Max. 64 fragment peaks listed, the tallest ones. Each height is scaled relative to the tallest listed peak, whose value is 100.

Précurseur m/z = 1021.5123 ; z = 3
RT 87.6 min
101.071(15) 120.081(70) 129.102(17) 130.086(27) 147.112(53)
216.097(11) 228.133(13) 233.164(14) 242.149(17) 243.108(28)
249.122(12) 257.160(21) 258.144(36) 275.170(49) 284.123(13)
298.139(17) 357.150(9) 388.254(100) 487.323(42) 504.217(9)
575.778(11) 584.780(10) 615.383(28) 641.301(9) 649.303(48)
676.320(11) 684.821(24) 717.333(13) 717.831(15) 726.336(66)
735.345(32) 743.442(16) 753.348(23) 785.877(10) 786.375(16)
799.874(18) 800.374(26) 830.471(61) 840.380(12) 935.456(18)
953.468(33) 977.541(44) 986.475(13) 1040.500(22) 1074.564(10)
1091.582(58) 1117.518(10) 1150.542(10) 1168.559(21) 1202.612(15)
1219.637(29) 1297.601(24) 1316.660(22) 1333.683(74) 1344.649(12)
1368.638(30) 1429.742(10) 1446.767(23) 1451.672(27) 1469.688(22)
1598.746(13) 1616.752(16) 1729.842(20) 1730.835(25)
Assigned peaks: immonium Q = 101.071; immonium F = 120.081; y1-H2O = 129.102; y1-NH3 = 130.086; y1 = 147.112; internal SQ = 216.097; internal IN = 228.133; internal LQ = 242.149; internal NQ = 243.108; internal TF = 249.122; y2-H2O = 257.160; y2-NH3 = 258.144; y2 = 275.170; b3-H2O = 298.139; internal NQN = 357.150; y3 = 388.254; y4 = 487.323; internal NQNF = 504.217; b11-H2O²⁺ = 575.778; b11²⁺ = 584.780; y5 = 615.383; b12²⁺ = 649.303; b13²⁺ = 684.821; b14-H2O²⁺ = 726.336; b14²⁺ = 735.345; y6 = 743.442; b7 = 753.348; b15-H2O²⁺ = 799.874; b15-H2O²⁺ 13C = 800.374; y7 = 830.471; b8 = 840.380; b9-H2O = 935.456; b9 = 953.468; y8 = 977.541; b18²⁺ = 986.475; b10 = 1040.500; y9-NH3 = 1074.564; y9 = 1091.582; b11-H2O = 1150.542; b11 = 1168.559; y10-NH3 = 1202.612; y10 = 1219.637; b12 = 1297.601; y11-NH3 = 1316.660; y11 = 1333.683; b13 = 1368.638; y12-NH3 = 1429.742; y12 = 1446.767; b14-H2O = 1451.672; b14 = 1469.688; b15-H2O = 1598.746; b15 = 1616.752; b16 = 1729.842; b16 13C = 1730.835
Peptide: DSINSVHSLSQEATFINQNFSQQVLQK, probability 99%
Modifications: none; Error: +1.5 ppm; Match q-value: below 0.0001; Source protein: Eukaryotic translation initiation factor 3 subunit D (AXG93_4794s1230, A0A176VGQ9); Protein positions: 306-332

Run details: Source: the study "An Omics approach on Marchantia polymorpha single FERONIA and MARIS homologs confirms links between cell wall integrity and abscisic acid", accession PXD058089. The specimen is from Marchantia polymorpha. The sample: run type: fraction series; material: thallus with rhizoids; pooled conditions: Tak-1, Tak-2, Mpfer-1, Mpmri-1; extract: strong cation exchange fractionation; fraction: SCX fraction 8. Digestion was done with trypsin. For these measurements the instrument was Q Exactive Plus and fragmentation was done by HCD.